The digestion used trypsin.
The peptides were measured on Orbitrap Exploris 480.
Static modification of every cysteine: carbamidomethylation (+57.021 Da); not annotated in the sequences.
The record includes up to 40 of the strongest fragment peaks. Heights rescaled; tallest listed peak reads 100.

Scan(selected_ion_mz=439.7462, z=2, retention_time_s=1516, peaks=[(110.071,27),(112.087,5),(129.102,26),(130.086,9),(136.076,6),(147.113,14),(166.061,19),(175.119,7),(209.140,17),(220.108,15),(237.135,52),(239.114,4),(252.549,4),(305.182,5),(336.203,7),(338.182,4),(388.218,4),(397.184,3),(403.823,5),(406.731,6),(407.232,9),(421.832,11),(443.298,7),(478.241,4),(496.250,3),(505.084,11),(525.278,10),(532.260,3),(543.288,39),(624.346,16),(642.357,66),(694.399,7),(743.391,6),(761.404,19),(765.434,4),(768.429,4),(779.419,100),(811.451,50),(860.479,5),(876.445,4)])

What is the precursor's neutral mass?
877.478 Da [(m/z − 1.00728) × 2].

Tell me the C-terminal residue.
K (lysine).

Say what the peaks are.
| m/z | ion |
|---|---|
| 147.113 | y1 |
| 305.182 | y3 |
| 543.288 | y5 |
| 642.357 | y6 |
| 779.419 | y7 |
| 237.135 | b2 |
| 336.203 | b3 |
| 129.102 | y1-H2O |
| 130.086 | y1-NH3 |
| 388.218 | y4-H2O |
| 525.278 | y5-H2O |
| 624.346 | y6-H2O |
| 761.404 | y7-H2O |
| 209.140 | a2 |
| 239.114 | int HT |
| 338.182 | int VHT |
| 397.184 | int HTGT |
| 110.071 | Imm-H |

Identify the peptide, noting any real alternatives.
* VHVHTGTK [99%]

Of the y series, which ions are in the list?
y1, y3, y5, y6 and y7.

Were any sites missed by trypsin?
None.